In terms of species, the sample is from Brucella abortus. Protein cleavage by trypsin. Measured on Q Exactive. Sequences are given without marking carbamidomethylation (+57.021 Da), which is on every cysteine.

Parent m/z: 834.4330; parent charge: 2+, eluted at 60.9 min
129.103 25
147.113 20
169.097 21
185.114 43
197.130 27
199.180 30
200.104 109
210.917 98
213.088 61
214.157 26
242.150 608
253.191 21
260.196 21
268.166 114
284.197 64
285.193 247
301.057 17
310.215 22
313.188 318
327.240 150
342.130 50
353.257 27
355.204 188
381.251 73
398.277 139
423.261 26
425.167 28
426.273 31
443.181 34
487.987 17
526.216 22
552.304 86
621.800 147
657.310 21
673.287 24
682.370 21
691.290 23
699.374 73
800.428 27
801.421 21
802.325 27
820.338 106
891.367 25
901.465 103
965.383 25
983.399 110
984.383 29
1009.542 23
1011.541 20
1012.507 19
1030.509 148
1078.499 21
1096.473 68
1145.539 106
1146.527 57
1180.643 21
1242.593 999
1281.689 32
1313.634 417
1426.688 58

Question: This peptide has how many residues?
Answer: The peptide is 15 residues long.

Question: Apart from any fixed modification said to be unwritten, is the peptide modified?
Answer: Modifications to report: none.

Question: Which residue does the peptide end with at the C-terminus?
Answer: Residue: lysine (K).

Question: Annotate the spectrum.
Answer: [(147.113, "y1"), (260.196, "y2"), (423.261, "y3"), (552.304, "y4"), (699.374, "y5"), (800.428, "y6"), (901.465, "y7"), (1030.509, "y8"), (1145.539, "y9"), (1242.593, "y10"), (621.800, "y10(2+)"), (1313.634, "y11"), (242.150, "b3"), (426.273, "b5"), (129.103, "y1-18"), (1012.507, "y8-18"), (214.157, "a3"), (398.277, "a5"), (169.097, "int AP"), (213.088, "int PD"), (284.197, "int GLI"), (342.130, "int PDE"), (443.181, "int PDET")]

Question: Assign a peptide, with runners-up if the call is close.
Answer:
  AGLIAPDETTFEYIK (prob. 0.99)

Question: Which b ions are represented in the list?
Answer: b3 and b5.